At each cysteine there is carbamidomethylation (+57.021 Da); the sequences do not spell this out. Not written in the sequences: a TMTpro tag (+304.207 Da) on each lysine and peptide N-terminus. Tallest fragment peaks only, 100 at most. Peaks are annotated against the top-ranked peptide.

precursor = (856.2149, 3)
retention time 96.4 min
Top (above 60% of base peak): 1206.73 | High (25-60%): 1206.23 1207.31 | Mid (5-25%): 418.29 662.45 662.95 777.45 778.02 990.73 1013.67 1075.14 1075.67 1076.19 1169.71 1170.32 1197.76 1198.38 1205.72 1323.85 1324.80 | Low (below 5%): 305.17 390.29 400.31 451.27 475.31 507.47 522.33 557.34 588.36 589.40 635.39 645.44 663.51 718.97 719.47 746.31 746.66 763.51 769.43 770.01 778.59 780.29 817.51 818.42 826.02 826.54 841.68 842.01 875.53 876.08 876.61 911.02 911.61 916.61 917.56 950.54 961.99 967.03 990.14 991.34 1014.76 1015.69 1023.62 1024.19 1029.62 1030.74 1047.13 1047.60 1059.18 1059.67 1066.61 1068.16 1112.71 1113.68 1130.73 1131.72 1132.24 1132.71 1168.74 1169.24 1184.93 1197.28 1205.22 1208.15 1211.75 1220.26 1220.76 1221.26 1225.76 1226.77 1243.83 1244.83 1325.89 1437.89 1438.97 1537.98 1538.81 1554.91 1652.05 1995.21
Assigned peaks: 390.29: a1; 418.29: b1; 451.27: y1; 475.31: b2; 522.33: y2; 588.36: b3; 589.40: b3 13C; 645.44: b4; 719.47: y11++; 777.45: b13++; 817.51: b6; 911.02: y15++; 990.14: y17++; 1013.67: y7; 1014.76: y7 13C; 1023.62: b18++; 1075.67: y19++; 1130.73: b9; 1169.71: y8; 1225.76: b10-H2O; 1226.77: y9; 1243.83: b10; 1323.85: y10; 1537.98: y12; 1538.81: y12 13C
Leading candidate: IGLGTAVLTLPGRPPALLAK (confidence 99%)
Formula: C107[13C]14H210N26[15N]4O29
Calculated mass: 2565.6231 Da
Precursor mass error: -0.1 ppm
Bonds covered: 14 of 19
Protein match: Oxidoreductase (KY5_6677, A0A291QJS7)
Residues: 66-85
Order not fixed by the main ion series: V7-L8, P14-L18

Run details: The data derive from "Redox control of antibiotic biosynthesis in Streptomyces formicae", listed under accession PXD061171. Species: Streptomyces formicae. Experimental condition: material: whole-cell biomass; medium: SFM agar; time: 5 days growth. Digestion enzyme: trypsin. The fragmentation method was CID, and the measurements were made on Orbitrap Eclipse. Fragments were measured at unit resolution, so match them within 0.5 m/z.